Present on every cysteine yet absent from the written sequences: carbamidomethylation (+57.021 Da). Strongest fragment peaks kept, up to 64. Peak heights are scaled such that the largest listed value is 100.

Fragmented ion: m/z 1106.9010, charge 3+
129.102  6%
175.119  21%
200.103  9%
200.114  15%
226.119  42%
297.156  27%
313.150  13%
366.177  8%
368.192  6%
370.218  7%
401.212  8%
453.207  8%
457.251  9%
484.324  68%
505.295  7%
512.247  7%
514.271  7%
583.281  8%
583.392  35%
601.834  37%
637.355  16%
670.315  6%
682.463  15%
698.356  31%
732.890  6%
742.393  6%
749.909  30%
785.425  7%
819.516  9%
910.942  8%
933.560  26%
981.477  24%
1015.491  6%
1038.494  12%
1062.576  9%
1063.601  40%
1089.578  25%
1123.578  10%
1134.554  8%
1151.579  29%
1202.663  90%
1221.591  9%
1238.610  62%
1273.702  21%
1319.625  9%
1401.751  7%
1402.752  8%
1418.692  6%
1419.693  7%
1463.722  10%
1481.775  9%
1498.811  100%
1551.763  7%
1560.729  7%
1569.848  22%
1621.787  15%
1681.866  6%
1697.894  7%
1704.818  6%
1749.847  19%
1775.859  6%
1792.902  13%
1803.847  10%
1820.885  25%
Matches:
1. [+43.0058]-RVASGPSPGEGISPQSAQAPQAPGDNHVVPVLR - 0.99
Modifications: carbamylation on the N-terminus; Mass error: -1.6 ppm; Intensity explained: 83%; Bonds covered: 22 of 32; Protein match: Major vault protein (MVP, Q14764); Location: 861-893; Species: Homo sapiens; Neutral mass: 3317.681 Da; Residues the ladder does not order: V2-A3, P6-S7, P8-E10, P14-Q15, S16-A17, P23-D25, P30-L32
Marked peaks: 175.119 (y1), 200.103 (internal AQ), 200.114 (b1), 226.119 (internal PQ), 297.156 (internal QAP), 313.150 (internal SPQ), 368.192 (internal AQAP), 370.218 (b3), 457.251 (b4), 484.324 (y4), 512.247 (internal PQSAQ), 514.271 (b5), 583.281 (internal PQSAQA), 583.392 (y5), 601.834 (y11²⁺), 637.355 (y12²⁺), 682.463 (y6), 698.356 (b7), 749.909 (y14²⁺), 785.425 (y15²⁺), 819.516 (y7), 910.942 (b19²⁺), 933.560 (y8), 981.477 (b10), 1038.494 (b11), 1123.578 (a12), 1134.554 (b12-NH3), 1151.579 (b12), 1202.663 (y11), 1221.591 (b13-NH3), 1238.610 (b13), 1273.702 (y12), 1401.751 (y13), 1402.752 (y13 isotope), 1463.722 (b15), 1481.775 (y14-NH3), 1498.811 (y14), 1569.848 (y15), 1621.787 (b17), 1697.894 (y16), 1749.847 (b18), 1792.902 (a19), 1803.847 (b19-NH3), 1820.885 (b19)

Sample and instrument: Sample from Homo sapiens. Sample conditions: clinical group: histologically normal; time: adult; material: natural killer cells; extract: basic reversed-phase peptide fractionation; method: basic reversed-phase fractionation, LTQ Orbitrap Elite; fraction: 12. Protease for the digest: trypsin. Fragmentation was carried out by HCD.